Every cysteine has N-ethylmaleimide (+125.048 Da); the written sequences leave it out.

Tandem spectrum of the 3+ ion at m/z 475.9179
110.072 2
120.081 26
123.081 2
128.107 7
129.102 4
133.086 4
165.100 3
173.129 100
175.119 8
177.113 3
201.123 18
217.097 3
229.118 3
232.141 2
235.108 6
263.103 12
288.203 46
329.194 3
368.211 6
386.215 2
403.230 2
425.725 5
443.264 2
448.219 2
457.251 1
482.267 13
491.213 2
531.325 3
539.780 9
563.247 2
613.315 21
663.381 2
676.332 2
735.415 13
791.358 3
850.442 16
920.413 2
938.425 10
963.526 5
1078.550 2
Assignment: SIFDIDGFKDLR
Estimated confidence: firm, 99%
PTMs: none; Monoisotopic mass: 1424.7300 Da; Intensity explained: 85%; Protein's organism: Drosophila melanogaster
Ion assignments:
110.072 2 ?
120.081 26 Imm-F
123.081 2 ?
128.107 7 ?
129.102 4 ?
133.086 4 ?
165.100 3 ?
173.129 100 a2
175.119 8 y1
177.113 3 ?
201.123 18 b2
217.097 3 ?
229.118 3 int. DI
232.141 2 ?
235.108 6 int. FD-28
263.103 12 int. FD
288.203 46 y2
329.194 3 ?
368.211 6 y6^2
386.215 2 ?
403.230 2 y3
425.725 5 y7^2
443.264 2 ?
448.219 2 int. DGFK
457.251 1 ?
482.267 13 y8^2
491.213 2 int. FDID
531.325 3 y4
539.780 9 y9^2
563.247 2 ?
613.315 21 y10^2
663.381 2 ?
676.332 2 ?
735.415 13 y6
791.358 3 ?
850.442 16 y7
920.413 2 ?
938.425 10 ?
963.526 5 y8
1078.550 2 y9

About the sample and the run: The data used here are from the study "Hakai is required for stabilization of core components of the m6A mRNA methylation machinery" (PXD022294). The sample analysed here came from Drosophila melanogaster. Recorded for this sample: strain: S2R+; material: cells; genotype: control knockdown (lacZ dsRNA). The proteins had been digested by trypsin. The instrument was Q Exactive Plus, and the fragmentation method was HCD.